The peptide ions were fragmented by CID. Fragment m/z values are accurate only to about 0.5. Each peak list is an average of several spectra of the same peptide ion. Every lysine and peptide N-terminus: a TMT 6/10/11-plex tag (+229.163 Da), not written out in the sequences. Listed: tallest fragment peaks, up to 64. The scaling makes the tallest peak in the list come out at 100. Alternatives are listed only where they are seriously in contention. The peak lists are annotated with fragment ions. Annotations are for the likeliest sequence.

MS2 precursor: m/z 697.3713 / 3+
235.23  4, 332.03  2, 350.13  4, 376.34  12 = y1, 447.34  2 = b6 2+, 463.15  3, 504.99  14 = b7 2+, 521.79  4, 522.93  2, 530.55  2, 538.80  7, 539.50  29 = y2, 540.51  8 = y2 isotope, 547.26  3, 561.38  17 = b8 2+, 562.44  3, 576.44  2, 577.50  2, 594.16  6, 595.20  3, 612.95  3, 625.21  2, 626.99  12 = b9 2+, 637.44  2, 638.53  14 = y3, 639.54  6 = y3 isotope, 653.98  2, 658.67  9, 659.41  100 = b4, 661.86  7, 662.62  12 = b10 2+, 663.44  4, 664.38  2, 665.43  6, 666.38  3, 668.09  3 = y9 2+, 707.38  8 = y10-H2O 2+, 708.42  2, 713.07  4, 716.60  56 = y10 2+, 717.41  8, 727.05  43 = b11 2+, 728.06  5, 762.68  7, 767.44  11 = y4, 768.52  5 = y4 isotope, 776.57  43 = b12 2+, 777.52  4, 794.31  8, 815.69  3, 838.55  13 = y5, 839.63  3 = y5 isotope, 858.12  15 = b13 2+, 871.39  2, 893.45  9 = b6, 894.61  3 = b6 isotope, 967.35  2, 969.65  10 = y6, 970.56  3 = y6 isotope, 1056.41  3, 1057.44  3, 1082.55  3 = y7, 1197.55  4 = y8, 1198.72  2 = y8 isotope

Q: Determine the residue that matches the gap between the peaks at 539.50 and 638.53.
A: The interval measures 99.03 and matches valine (V), residue mass 99.07.

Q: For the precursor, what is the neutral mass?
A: Result 2089.092 Da; calc: (m/z − 1.00728) × 3.

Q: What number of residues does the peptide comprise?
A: 14 residues long.

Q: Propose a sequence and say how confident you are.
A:
* INSDPHDIMAEVYK | 0.99

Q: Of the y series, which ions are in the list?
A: y1, y2, y3, y4, y5, y6, y7, y8, y9 and y10.

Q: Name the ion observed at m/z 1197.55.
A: The signal at m/z 1197.55 corresponds to y8, namely the last 8 residues (DIMAEVYK), charge 1+.

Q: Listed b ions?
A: b4, b6, b7, b8, b9, b10, b11, b12 and b13.